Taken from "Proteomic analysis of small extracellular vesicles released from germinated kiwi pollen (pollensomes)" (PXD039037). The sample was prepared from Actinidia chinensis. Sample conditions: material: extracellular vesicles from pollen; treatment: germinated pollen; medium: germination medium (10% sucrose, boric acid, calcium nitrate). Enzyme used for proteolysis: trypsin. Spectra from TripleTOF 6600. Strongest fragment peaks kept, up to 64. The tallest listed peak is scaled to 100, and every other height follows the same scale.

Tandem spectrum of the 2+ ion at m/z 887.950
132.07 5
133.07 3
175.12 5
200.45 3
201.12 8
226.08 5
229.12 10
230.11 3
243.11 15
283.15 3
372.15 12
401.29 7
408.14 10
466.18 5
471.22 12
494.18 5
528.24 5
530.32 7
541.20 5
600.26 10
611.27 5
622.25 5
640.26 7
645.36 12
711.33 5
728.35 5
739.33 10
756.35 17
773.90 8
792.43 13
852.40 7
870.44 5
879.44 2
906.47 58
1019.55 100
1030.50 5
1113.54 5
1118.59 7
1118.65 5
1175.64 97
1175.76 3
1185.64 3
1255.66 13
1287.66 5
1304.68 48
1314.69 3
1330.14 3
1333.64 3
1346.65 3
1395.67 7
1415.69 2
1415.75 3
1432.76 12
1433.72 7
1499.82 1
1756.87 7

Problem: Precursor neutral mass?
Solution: 1773.885 Da [(m/z − 1.00728) × 2].

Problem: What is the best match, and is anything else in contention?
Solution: {"VENQEGVINFDEILR": 0.99}

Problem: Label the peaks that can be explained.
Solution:
- 175.12: y1 +R
- 401.29: y3 +IL
- 530.32: y4 +E
- 645.36: y5 +D
- 792.43: y6 +F
- 906.47: y7 +N
- 1019.55: y8 +I
- 1175.64: y10 +GV
- 1304.68: y11 +E
- 1432.76: y12 +Q
- 773.90: y13++ +N
- 229.12: b2 +VE
- 471.22: b4 +NQ
- 600.26: b5 +E
- 756.35: b7 +GV
- 1287.66: y11-NH3
- 640.26: b6-NH3
- 739.33: b7-NH3
- 852.40: b8-NH3
- 1113.54: b10-NH3
- 201.12: a2
- 728.35: a7
- 879.44: prec-NH3++
- 243.11: int. NQ
- 372.15: int. ENQ

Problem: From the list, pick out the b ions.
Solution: b2, b4, b5 and b7.